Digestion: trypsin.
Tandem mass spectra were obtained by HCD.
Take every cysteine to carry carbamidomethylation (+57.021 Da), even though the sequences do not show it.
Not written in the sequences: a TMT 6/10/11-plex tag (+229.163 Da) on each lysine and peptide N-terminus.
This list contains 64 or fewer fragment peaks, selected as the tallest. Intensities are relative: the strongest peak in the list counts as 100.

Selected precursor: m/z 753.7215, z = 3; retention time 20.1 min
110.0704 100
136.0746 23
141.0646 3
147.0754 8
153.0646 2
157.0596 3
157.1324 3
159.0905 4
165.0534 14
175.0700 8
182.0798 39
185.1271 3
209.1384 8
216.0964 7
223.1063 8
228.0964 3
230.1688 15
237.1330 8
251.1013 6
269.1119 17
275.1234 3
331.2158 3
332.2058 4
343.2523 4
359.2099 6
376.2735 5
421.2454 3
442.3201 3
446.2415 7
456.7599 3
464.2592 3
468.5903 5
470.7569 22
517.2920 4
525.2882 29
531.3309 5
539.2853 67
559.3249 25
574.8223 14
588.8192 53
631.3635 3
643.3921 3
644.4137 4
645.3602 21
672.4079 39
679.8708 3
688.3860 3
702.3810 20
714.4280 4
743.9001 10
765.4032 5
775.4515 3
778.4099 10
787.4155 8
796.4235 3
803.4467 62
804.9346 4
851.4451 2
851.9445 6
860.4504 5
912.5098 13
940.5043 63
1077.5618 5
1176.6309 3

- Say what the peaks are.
  y1 +Y at 182.0798, y2 +S at 269.1119, b1 +E at 359.2099, b2 +S at 446.2415, b3 +L at 559.3249, b4 +I at 672.4079, b5 +M at 803.4467, b6 +H at 940.5043, b6^2+ at 470.7569, b7 +H at 1077.5618, b7^2+ at 539.2853, b8 +V at 1176.6309, b8^2+ at 588.8192, b9^2+ +L at 645.3602, b10^2+ +N at 702.3810, b12^2+ +TS at 796.4235, b13^2+ +Q at 860.4504, y2-18 at 251.1013, b11-18^2+ at 743.9001, b12-18^2+ at 787.4155, b13-18^2+ at 851.4451, b13-17^2+ at 851.9445, a1 at 331.2158, a3 at 531.3309, a4 at 644.4137, a5 at 775.4515, a6 at 912.5098, int(SS-28) at 147.0754, int(SS-18) at 157.0596, int(LA-28) at 157.1324, int(SS) at 175.0700, int(LA) at 185.1271, int(HV-28) at 209.1384, int(NT) at 216.0964, int(HV) at 237.1330, int(HH) at 275.1234, int(HVLN) at 464.2592, immonium H at 110.0704, immonium Y at 136.0746, whole tag at 230.1688

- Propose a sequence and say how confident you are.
  ESLIMHHVLNTSQLASSY
ID confidence: high